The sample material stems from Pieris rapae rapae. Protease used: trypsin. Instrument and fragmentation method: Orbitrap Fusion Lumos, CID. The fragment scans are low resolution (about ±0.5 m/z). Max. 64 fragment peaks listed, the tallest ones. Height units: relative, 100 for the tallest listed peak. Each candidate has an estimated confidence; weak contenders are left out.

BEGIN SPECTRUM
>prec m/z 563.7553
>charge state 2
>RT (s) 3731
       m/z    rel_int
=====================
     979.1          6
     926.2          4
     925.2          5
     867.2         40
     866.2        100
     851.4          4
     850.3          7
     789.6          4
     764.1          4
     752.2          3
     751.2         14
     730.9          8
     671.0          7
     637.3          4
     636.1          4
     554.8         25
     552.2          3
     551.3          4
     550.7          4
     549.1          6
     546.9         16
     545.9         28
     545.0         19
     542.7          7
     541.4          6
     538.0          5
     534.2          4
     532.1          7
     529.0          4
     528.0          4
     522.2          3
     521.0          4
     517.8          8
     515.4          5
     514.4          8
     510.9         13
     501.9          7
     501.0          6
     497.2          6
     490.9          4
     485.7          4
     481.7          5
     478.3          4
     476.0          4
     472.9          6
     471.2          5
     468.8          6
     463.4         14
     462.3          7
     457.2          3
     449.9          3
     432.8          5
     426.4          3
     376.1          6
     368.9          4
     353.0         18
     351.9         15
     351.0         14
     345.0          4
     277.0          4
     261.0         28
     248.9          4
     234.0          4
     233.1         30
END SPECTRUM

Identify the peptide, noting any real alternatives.
#1 FLDDSWESK, 0.99

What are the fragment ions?
549.1 y4 | 636.1 y5 | 751.2 y6 | 866.2 y7 | 261.0 b2 | 764.1 b6 | 345.0 y3-H2O | 532.1 y4-NH3 | 233.1 a2 | 554.8 p-H2O^2 | 752.2 y6 13C | 867.2 y7 13C

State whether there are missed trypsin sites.
None present.

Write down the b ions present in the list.
b2 and b6.

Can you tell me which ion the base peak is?
The annotation at m/z 866.2 is y7, which stands for the last 7 residues (DDSWESK), charge 1+.